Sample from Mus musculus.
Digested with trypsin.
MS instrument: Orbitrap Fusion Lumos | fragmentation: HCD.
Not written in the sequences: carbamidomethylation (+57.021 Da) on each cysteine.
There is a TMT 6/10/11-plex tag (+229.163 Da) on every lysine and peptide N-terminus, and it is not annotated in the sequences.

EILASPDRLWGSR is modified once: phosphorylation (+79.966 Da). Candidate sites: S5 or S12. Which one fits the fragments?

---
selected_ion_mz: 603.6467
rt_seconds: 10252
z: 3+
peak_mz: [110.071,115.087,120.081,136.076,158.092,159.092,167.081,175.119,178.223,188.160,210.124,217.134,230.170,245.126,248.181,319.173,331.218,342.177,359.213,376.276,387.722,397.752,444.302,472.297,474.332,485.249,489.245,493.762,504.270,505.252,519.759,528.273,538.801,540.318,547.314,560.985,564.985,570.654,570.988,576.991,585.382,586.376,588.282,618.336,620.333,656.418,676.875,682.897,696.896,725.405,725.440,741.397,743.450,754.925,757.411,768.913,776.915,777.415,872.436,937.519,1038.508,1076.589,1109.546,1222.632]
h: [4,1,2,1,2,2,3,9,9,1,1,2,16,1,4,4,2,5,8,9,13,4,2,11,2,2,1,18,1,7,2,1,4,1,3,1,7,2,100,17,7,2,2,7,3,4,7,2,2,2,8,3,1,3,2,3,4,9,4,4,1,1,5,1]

y6^2+ at 387.722, y8^2+ at 493.762 and y5 at 618.336: consistent with S5, not with S12. EILAS[Phospho]PDRLWGSR, with S5 as the site.

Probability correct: 0.99
Assigned peaks:
158.092	y1-NH3
159.092	imm. W
175.119	y1
230.170	cleaved tag
245.126	y2-NH3
319.173	y3
331.218	a1
359.213	b1
387.722	y6^2+
444.302	a2
472.297	b2
485.249	y8-NH3^2+
493.762	y8^2+
505.252	y4
528.273	y9-H3PO4^2+
547.314	b8-H3PO4^2+
570.988	precursor-H3PO4^3+
585.382	b3
618.336	y5
620.333	y11-H3PO4^2+
656.418	b4
676.875	y12-H3PO4^2+
696.896	b10-H3PO4^2+
725.405	b11-H3PO4^2+
725.440	b5-H3PO4
757.411	y6-NH3
872.436	y7-NH3
937.519	b7-H3PO4